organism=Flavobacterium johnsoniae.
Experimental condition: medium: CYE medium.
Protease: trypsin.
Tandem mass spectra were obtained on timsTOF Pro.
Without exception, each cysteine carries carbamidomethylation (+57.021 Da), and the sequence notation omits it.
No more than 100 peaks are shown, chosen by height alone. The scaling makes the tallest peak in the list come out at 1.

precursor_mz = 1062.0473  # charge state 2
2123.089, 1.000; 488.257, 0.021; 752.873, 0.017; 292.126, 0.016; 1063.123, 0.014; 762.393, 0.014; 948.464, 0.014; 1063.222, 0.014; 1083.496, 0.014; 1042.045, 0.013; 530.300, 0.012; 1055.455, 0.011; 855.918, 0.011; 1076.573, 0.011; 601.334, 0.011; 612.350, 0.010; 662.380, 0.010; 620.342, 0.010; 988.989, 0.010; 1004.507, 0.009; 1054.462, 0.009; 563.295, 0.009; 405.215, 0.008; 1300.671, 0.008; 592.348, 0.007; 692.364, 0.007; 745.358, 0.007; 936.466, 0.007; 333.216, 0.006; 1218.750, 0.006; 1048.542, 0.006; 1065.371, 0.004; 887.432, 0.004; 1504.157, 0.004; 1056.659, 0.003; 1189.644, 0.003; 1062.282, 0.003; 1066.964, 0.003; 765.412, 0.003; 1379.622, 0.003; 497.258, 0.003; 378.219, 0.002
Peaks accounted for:
b3: 292.126
y3: 333.216
b4: 405.215
b5-H2O: 488.257
y5: 563.295
b6-H2O: 601.334
y7-NH3: 745.358
y14^2: 752.873
y7: 762.393
b17-NH3^2: 887.432
b18-H2O^2: 936.466
y9: 948.464
b19^2: 988.989
y10: 1076.573
y11: 1189.644
y12-H2O: 1300.671
Best candidate: AGYLTIADEIKADAQETVSK (confidence 90%)
Modifications: none | Calculated mass: 2122.0794 Da | Cleavages seen: 10 of 19 | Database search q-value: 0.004 | Neutral mass: 2122.080 Da